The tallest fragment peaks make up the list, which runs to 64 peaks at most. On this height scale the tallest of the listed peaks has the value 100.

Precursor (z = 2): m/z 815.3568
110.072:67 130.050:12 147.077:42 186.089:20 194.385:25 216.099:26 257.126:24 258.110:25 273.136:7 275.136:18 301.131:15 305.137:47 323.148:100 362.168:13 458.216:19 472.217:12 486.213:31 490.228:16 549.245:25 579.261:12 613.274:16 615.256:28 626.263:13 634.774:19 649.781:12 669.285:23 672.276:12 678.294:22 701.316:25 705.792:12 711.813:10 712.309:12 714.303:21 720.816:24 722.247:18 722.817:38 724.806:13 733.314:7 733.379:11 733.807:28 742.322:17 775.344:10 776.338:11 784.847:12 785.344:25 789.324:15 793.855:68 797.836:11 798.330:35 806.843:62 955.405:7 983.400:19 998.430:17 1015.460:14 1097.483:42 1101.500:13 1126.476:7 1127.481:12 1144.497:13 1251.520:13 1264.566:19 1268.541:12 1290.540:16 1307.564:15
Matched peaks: 323.148 b3, 110.072 immonium H, 806.843 precursor-NH3++, 305.137 b3-H2O, 147.077 y1, 722.817 y12++, 486.213 b4, 733.807 b13-NH3++, 615.256 b5, 216.099 int SQ, 258.110 y2-NH3, 257.126 y2-H2O, 669.285 b12-H2O++, 678.294 b12++, 714.303 y12-NH3++, 186.089 b2, 634.774 b11++, 983.400 b9, 458.216 a4, 275.136 y2, 998.430 y9-NH3, 742.322 b13++, 1290.540 y11-NH3, 1307.564 y11, 301.131 int HY, 1015.460 y9, 362.168 y3, 1251.520 b11-NH3, 626.263 b11-NH3++, 1144.497 y10, 1127.481 y10-NH3, 672.276 b6, 1268.541 b11, 130.050 y1-NH3, 273.136 int HY-CO, 733.314 b13-H2O++, 955.405 a9
Assignment: GQHYEGSSHRQ(deam)SQQ
How sure: likely
Alternatives: GQHYEGSSHR(cit)QSQQ (long shot)
Protein match: Cornulin (CRNN, Q9UBG3)
Position in protein: 129-142

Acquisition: The sample originates from Homo sapiens. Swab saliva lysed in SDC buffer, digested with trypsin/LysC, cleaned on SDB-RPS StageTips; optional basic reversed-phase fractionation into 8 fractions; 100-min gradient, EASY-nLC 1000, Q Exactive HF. The sample: material: saliva; clinical group: healthy. Fragmented using HCD.